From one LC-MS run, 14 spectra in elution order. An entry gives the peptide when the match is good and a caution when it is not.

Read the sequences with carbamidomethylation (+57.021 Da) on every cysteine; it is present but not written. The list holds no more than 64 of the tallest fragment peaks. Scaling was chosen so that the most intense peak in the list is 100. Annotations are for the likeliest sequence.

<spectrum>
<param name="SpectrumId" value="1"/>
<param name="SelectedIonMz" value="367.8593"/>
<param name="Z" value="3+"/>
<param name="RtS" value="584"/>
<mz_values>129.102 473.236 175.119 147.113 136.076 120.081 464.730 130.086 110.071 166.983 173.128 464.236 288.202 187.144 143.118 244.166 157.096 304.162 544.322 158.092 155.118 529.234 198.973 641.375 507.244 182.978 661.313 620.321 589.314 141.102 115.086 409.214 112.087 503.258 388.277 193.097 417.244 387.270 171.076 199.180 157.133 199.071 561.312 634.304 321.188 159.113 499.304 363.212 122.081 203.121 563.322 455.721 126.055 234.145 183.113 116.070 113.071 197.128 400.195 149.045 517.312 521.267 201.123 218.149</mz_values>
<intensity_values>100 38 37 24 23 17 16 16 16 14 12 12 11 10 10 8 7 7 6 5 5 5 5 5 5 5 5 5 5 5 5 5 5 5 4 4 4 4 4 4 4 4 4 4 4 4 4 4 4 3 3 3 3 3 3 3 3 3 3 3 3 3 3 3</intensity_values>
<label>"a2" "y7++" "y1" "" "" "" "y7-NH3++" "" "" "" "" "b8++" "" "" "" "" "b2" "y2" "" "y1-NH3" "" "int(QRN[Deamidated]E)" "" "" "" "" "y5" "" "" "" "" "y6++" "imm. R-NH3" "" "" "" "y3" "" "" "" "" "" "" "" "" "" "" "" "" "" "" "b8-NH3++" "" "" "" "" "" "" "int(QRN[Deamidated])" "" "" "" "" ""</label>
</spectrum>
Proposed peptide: GVQRN[Deamidated]EIER (very likely, 95%)
Calculated mass: 1100.5574 Da; Bond coverage: 6 of 8; Observed mass: 1100.556 Da

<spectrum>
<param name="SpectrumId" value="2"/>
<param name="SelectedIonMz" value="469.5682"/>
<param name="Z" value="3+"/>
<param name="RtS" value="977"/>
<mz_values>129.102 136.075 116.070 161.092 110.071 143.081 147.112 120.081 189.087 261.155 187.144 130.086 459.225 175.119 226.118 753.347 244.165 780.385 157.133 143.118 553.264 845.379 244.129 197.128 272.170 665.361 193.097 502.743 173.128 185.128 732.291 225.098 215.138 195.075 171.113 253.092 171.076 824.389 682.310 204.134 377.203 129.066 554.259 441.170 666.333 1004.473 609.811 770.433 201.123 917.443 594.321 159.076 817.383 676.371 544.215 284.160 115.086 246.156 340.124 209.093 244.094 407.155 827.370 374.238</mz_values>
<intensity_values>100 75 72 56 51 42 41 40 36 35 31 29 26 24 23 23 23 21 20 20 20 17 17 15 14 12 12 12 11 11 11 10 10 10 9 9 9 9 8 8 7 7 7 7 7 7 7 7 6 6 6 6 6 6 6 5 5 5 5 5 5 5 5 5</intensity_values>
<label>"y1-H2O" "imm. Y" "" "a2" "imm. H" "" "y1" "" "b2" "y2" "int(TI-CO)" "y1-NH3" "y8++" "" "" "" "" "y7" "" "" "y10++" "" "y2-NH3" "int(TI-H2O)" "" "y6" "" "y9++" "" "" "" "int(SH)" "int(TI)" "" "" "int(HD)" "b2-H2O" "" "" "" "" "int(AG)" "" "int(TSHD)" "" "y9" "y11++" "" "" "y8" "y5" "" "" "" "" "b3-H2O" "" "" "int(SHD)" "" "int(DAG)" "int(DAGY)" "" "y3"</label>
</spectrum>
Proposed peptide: STITSHDAGYINK (near certain, 99%)
Calculated mass: 1405.6838 Da; Bond coverage: 10 of 12; Observed mass: 1405.683 Da

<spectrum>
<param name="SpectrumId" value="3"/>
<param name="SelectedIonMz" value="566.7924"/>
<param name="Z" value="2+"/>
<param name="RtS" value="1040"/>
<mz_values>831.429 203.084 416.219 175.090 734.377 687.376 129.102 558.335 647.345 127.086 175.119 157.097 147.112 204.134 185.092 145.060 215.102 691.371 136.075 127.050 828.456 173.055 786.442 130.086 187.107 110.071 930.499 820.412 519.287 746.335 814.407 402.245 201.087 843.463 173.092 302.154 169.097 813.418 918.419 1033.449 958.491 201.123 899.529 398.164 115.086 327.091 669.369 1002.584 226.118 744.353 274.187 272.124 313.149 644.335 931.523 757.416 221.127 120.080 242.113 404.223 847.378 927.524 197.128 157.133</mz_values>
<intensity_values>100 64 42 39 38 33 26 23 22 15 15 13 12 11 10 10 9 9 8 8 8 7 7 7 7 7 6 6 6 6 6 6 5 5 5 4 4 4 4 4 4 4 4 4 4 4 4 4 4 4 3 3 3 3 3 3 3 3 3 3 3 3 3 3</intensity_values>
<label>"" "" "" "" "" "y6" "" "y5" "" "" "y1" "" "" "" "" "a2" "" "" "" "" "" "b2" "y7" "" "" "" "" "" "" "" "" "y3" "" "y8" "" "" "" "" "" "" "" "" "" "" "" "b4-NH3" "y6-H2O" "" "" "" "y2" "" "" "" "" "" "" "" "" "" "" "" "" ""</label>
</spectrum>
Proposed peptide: GDNGVEGVQVR isolated at M+3 (toss-up, 60%); alternatively GDN[Deamidated]GVEGVQVR isolated at M+2 (toss-up, 40%)
The 1 Da shift has two readings: isotope or deamidation.
Observed mass: 1131.570 Da (M+3 peak)

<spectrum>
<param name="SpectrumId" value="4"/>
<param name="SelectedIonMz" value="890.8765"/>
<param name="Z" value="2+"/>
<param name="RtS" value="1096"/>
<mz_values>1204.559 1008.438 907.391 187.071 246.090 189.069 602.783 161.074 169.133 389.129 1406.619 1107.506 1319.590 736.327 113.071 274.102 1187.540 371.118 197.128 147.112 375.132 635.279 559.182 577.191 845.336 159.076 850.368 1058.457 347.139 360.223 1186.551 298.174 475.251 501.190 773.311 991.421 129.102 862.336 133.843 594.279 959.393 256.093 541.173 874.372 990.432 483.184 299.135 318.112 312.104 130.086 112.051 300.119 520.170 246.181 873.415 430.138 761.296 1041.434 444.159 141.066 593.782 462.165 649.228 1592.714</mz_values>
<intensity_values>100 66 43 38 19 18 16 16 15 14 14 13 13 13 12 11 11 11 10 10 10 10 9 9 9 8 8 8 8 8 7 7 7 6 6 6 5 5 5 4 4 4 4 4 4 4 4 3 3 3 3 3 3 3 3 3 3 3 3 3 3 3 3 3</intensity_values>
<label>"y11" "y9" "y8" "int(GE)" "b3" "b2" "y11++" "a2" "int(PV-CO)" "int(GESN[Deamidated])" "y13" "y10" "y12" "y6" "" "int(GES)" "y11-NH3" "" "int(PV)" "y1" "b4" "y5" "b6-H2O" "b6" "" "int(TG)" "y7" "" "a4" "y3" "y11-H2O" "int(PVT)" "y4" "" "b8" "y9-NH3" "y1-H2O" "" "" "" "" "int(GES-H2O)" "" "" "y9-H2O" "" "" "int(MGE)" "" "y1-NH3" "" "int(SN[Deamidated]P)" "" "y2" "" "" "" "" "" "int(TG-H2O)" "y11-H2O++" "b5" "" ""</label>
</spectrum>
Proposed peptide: GMGESN[Deamidated]PVTGNTCDNVK (near certain, 99%)
Calculated mass: 1779.7404 Da; Bond coverage: 15 of 16; Observed mass: 1779.738 Da

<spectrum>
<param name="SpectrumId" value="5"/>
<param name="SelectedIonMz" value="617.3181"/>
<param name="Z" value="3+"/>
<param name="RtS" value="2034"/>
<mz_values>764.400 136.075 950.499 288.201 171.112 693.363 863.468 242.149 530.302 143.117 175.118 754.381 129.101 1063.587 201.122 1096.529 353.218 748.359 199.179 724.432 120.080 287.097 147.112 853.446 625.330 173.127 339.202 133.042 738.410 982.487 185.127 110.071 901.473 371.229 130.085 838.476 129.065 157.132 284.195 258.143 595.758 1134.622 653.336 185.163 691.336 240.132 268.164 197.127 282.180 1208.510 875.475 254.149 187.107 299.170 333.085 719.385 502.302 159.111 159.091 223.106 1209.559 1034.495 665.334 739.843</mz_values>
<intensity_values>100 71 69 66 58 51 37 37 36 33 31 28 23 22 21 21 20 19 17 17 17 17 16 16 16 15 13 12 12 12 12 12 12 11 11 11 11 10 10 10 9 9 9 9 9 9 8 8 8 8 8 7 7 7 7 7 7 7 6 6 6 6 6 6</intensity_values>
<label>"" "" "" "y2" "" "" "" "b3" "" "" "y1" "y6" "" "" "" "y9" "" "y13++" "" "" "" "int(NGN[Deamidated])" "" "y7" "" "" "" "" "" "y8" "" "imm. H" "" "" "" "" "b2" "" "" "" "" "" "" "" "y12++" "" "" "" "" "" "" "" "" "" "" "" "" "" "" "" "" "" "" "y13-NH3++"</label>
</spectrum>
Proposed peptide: GAIINGN[Deamidated]LNEVHDVDLR (likely, 70%); alternatively GAIIN[Deamidated]GNLNEVHDVDLR (long shot, 20%)
Observed mass: 1848.932 Da

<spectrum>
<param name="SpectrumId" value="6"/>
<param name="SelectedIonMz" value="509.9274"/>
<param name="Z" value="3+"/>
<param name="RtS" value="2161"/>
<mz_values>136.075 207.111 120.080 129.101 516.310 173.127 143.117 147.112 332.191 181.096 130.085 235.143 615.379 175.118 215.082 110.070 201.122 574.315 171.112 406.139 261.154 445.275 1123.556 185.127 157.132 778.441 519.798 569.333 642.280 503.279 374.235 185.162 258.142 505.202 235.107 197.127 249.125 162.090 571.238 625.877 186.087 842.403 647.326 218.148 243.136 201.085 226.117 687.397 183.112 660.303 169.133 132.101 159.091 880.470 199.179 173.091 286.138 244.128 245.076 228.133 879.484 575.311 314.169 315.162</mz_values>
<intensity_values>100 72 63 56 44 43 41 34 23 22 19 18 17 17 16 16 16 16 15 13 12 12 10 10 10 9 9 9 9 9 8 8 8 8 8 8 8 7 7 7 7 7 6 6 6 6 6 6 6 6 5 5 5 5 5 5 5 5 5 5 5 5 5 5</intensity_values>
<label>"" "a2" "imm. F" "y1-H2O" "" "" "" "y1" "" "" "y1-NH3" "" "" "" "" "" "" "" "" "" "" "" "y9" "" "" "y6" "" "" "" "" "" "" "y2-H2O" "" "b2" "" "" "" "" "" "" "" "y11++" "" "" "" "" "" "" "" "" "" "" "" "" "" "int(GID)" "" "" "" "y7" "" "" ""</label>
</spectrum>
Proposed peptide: SFGIDETNKLFEK (very likely, 85%); alternatively something unlisted (long shot, 15%)
Calculated mass: 1526.7617 Da; Bond coverage: 5 of 12; Observed mass: 1526.760 Da

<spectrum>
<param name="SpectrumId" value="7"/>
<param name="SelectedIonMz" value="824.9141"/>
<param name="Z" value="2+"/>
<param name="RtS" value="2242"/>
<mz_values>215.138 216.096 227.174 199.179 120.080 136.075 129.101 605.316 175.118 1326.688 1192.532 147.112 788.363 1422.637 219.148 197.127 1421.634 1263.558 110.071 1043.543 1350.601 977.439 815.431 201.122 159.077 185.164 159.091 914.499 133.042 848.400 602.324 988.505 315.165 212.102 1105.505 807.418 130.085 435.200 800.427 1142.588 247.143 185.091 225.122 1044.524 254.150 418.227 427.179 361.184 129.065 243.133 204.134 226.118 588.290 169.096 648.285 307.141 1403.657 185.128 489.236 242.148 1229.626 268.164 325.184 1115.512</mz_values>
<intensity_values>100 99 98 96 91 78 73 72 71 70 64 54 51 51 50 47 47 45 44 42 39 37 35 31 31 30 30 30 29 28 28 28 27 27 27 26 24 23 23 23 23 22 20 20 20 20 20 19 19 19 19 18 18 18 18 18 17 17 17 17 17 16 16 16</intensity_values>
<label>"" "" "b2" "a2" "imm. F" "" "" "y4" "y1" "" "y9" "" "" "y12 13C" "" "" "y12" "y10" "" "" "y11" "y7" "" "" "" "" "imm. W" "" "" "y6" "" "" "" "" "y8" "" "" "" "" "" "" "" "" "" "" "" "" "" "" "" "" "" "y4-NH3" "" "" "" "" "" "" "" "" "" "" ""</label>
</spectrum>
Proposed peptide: LLASASQENEPFWR isolated at M+1 (near certain, 99%)
Calculated mass: 1646.8053 Da; Bond coverage: 9 of 13; Observed mass: 1647.814 Da (M+1 peak)

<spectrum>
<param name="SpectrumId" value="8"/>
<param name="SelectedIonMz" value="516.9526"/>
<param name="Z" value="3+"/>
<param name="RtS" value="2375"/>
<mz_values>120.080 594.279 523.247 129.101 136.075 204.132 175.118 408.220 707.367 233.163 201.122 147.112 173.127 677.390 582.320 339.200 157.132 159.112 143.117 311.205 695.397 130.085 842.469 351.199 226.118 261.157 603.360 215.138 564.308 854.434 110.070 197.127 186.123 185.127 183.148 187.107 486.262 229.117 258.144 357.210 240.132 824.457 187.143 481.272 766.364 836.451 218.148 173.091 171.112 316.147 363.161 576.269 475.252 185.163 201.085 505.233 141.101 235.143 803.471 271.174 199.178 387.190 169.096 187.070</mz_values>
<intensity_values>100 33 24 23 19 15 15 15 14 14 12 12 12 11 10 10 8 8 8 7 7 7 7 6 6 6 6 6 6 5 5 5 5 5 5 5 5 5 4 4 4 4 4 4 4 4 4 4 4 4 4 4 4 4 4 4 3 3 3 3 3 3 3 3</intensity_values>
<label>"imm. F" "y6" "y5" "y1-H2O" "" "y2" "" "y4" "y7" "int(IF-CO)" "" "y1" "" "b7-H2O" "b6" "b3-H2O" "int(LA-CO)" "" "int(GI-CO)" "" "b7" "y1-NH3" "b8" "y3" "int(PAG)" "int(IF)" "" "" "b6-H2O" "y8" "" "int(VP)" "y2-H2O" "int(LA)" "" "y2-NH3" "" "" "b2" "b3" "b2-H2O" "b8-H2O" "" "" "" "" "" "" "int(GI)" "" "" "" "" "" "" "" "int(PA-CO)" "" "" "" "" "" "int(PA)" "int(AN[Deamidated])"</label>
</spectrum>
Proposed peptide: EKVPAGIFLAN[Deamidated]GFGK (near certain, 99%)
Calculated mass: 1547.8348 Da; Bond coverage: 11 of 14; Observed mass: 1547.836 Da

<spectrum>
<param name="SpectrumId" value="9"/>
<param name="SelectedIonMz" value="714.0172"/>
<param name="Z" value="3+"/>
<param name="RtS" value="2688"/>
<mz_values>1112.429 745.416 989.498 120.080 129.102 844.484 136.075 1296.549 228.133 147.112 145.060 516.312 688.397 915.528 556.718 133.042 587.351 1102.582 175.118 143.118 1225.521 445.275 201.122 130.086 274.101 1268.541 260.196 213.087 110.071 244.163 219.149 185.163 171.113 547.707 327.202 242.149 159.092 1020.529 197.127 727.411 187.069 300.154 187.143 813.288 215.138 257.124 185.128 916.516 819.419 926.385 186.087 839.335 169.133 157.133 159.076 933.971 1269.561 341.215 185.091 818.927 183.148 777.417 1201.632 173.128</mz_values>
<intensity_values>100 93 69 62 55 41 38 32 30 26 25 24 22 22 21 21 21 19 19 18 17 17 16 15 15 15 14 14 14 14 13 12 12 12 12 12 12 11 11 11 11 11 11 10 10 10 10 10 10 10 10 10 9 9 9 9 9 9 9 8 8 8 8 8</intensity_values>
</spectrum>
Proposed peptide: unknown
Observed mass: 2139.030 Da

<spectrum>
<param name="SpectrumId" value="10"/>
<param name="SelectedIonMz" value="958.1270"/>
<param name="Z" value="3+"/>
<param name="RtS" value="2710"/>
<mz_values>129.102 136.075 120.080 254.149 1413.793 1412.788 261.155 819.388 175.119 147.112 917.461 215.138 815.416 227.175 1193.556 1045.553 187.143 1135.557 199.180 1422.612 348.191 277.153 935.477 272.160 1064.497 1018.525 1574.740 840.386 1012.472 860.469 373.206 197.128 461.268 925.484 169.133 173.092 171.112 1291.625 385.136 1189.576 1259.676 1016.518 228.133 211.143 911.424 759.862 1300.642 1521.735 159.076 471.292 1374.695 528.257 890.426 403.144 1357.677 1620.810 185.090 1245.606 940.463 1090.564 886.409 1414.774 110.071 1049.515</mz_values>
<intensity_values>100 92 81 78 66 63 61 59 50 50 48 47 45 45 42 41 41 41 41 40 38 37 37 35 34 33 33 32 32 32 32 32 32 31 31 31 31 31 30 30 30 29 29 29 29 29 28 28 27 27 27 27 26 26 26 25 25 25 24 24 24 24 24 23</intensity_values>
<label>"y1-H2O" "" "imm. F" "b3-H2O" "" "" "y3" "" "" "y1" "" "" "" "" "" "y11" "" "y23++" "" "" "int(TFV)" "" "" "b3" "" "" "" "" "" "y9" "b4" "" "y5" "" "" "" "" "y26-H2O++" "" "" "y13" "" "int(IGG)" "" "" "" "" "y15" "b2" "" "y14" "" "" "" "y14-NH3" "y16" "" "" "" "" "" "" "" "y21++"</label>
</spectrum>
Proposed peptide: GTLTDNGDGTATFVM[Oxidation]DTLNAGDKVSIGGK isolated at M+1 (likely, 70%); alternatively GTLTDN[Deamidated]GDGTATFVM[Oxidation]DTLNAGDKVSIGGK (long shot, 30%)
The 1 Da shift has two readings: isotope or deamidation.
Observed mass: 2871.359 Da (M+1 peak)

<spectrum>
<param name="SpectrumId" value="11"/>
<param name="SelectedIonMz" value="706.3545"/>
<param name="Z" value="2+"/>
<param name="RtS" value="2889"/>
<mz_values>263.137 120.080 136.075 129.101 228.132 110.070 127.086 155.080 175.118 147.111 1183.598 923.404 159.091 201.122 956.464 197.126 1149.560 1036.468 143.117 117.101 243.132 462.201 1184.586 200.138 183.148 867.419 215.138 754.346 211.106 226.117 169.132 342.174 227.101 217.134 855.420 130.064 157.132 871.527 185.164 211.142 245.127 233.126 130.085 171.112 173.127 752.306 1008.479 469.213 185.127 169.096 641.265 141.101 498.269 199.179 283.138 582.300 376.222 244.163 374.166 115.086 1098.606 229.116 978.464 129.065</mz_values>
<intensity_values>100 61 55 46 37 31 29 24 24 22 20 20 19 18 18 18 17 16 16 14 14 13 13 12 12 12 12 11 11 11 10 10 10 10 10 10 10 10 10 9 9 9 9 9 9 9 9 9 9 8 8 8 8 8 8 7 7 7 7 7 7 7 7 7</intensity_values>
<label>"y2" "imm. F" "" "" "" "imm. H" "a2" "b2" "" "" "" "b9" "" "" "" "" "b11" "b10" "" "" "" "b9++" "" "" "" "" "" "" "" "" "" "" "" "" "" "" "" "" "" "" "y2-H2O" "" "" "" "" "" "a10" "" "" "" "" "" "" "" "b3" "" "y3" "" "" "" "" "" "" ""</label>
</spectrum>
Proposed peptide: GPQGEVSMHILPF (near certain, 99%)
Calculated mass: 1410.6966 Da; Bond coverage: 5 of 12; Observed mass: 1410.694 Da

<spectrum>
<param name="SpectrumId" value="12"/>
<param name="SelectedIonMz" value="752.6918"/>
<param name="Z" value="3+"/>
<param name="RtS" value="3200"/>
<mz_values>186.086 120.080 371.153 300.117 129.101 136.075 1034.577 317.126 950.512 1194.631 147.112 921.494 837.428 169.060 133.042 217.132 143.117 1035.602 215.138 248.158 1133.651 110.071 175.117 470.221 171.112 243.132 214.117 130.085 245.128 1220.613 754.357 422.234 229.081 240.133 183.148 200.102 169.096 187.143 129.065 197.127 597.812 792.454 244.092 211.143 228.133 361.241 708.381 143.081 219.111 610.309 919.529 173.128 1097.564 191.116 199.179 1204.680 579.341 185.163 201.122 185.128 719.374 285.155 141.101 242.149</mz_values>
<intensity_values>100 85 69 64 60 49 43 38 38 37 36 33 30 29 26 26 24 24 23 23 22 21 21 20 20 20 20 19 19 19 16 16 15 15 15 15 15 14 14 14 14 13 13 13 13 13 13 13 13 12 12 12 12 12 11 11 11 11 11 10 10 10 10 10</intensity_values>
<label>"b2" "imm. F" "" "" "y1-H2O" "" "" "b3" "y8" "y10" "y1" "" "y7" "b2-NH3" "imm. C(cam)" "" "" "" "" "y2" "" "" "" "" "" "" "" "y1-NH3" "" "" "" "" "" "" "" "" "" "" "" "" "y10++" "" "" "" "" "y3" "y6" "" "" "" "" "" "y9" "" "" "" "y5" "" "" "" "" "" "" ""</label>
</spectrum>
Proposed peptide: GQMVN[Deamidated]GICSNPFLEEAFLTK (likely, 75%); alternatively GQMVNGICSN[Deamidated]PFLEEAFLTK (long shot, 10%)
Observed mass: 2255.054 Da

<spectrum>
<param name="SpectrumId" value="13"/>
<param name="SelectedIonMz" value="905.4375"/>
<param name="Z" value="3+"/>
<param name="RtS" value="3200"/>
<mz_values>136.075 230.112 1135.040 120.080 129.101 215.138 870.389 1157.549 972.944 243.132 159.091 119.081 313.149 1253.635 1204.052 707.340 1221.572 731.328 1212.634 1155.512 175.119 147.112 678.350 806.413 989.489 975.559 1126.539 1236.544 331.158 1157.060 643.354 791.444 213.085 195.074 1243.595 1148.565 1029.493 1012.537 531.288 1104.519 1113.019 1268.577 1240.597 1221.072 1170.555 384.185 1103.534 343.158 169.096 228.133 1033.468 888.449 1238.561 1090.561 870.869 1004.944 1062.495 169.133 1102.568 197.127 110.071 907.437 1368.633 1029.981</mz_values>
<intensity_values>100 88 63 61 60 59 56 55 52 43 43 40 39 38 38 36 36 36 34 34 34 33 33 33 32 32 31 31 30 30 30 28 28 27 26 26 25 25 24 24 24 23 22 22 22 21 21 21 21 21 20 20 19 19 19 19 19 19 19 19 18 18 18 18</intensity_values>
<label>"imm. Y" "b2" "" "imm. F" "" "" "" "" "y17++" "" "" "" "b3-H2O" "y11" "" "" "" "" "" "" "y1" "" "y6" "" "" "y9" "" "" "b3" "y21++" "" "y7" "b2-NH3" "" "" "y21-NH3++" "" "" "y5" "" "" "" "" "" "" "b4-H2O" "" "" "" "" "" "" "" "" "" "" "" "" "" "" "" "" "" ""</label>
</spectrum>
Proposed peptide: TQTAPVATPQELADYDAIIFGTPTR and a calcium ion in place of two protons (+37.947 Da), position not fixed by the fragments (toss-up, 40%); alternatively something unlisted (toss-up, 60%)
Observed mass: 2713.291 Da

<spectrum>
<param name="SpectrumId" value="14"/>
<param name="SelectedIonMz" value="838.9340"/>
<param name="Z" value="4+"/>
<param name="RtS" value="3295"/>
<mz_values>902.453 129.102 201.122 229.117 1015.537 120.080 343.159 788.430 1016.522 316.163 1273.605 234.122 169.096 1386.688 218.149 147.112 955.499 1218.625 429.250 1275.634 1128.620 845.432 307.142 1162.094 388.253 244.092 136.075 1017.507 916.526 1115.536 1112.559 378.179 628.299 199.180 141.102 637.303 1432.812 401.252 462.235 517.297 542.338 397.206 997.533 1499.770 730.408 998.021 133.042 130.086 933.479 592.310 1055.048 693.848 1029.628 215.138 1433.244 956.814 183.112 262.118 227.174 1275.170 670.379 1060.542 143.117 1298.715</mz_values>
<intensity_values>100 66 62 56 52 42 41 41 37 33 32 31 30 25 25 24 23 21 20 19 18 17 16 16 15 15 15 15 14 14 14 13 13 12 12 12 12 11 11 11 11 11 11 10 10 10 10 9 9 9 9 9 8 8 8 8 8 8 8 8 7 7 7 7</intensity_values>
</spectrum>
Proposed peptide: none found
Observed mass: 3351.707 Da

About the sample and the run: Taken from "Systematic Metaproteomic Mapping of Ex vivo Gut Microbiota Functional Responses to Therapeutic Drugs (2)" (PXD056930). The study tests how 312 therapeutic compounds affect the metaproteomes of six ex vivo cultured human gut microbiota, looking at functional redundancy and antimicrobial resistance proteins. This deposit holds two label-free runs from the drug-screen plates. Experimental condition: organism: human gut metagenome; material: feces (ex vivo cultured gut microbiota). Digest: trypsin. Acquisition details: instrument Orbitrap Exploris 480, fragmentation HCD.